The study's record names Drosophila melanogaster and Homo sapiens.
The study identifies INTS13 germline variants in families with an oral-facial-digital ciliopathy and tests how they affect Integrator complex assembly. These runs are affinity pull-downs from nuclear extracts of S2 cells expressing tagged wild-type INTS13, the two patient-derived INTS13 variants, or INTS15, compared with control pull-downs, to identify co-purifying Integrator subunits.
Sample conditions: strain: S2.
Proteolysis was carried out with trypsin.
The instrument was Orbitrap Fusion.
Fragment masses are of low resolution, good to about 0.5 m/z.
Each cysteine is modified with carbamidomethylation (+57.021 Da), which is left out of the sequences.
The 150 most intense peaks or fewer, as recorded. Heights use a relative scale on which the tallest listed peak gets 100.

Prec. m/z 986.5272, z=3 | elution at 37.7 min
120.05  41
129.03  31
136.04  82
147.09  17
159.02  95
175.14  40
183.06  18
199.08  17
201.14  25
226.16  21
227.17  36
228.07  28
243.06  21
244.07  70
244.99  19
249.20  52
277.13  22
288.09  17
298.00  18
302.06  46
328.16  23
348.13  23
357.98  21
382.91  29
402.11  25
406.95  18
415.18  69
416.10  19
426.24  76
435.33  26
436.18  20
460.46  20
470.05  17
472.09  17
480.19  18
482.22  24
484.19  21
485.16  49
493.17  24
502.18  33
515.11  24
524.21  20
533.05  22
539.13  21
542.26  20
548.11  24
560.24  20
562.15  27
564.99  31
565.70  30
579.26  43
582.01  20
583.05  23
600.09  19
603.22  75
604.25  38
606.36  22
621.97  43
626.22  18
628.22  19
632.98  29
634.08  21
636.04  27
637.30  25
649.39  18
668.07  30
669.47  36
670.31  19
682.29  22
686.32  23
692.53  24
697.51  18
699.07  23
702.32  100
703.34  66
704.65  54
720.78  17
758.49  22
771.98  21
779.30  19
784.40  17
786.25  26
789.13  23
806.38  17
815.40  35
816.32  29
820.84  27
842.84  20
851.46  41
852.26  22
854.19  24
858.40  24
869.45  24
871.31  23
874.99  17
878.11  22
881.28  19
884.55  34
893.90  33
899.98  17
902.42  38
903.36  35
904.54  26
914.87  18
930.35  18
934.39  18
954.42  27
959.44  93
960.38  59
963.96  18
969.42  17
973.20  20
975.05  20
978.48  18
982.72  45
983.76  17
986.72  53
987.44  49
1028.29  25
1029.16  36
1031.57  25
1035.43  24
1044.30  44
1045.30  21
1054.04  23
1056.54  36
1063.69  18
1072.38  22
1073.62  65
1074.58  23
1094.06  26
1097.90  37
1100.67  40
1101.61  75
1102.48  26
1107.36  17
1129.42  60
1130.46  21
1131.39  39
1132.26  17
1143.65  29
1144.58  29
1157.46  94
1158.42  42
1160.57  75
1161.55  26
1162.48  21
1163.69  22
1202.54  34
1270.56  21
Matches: {"YLASGSVDHNIIIWDLSNGSLVTTLLR": 0.99}
Elemental formula: C133H213N35O41
Calculated mass: 2956.5658 Da
Error: -2.0 ppm
Explained intensity: 28%
Bond coverage: 18 of 26
Protein match: Transcription initiation factor TFIID subunit 5 (Taf5, P49846)
Organism: Drosophila melanogaster
Residues whose order the peaks leave open: Y1-L2, S4-H9, W14-D15, T24-L25
Assignments: 136.04 [Imm-Y] | 159.02 [Imm-W] | 175.14 [y1] | 249.20 [a2] | 277.13 [b2] | 288.09 [y2] | 348.13 [b3] | 502.18 [y4] | 579.26 [b6 or b11²⁺] | 603.22 [y5] | 604.25 [y5+i] | 692.53 [b13²⁺] | 702.32 [y6] | 815.40 [y7] | 842.84 [b15²⁺] | 902.42 [y8] | 930.35 [b9] | 959.44 [y9] | 960.38 [y9+i] | 1044.30 [b10] | 1045.30 [b10+i] | 1073.62 [y10] | 1074.58 [y10+i] | 1157.46 [b11] | 1158.42 [b11+i] | 1160.57 [y11] | 1161.55 [y11+i] | 1270.56 [b12]